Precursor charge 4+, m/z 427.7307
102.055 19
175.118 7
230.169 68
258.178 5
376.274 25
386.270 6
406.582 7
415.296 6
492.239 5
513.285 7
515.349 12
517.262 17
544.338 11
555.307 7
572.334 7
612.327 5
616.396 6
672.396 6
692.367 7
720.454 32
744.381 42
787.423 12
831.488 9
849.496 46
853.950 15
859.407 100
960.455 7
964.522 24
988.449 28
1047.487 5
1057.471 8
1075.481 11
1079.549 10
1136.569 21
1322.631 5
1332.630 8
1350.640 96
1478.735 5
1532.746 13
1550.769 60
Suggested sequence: [+229.1629]-RGEGDDESTRK[+229.1629]
P(correct): 99%
Competing matches: none
Chemical formula: C63[13C]8H120N20[15N]2O26
Monoisotopic mass: 1706.8953 Da
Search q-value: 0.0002
Source protein: Uncharacterized protein (NEMVEDRAFT_v1g233305, A7SK16)
Position in protein: 423-433
Species: Nematostella vectensis
Residues whose order the peaks leave open: G2-E3, T9-R10
Ions assigned: 102.055 is Imm-E, 230.169 is intact tag, 258.178 is y2-NH3++, 376.274 is y1, 386.270 is b1, 415.296 is a2, 515.349 is y2-NH3, 544.338 is a3, 555.307 is b3-NH3, 572.334 is b3, 612.327 is b4-NH3, 616.396 is y3-NH3, 720.454 is y4, 744.381 is b5, 831.488 is y5-H2O, 849.496 is y5, 859.407 is b6, 960.455 is a7, 964.522 is y6, 988.449 is b7, 1047.487 is a8, 1057.471 is b8-H2O, 1075.481 is b8, 1079.549 is y7, 1136.569 is y8, 1322.631 is y10, 1332.630 is b10

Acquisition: The sample originates from Nematostella vectensis. Conditions of this sample: material: decellularized mesoglea (extracellular matrix). The protein sample was treated with trypsin for digestion. The data come from Q Exactive.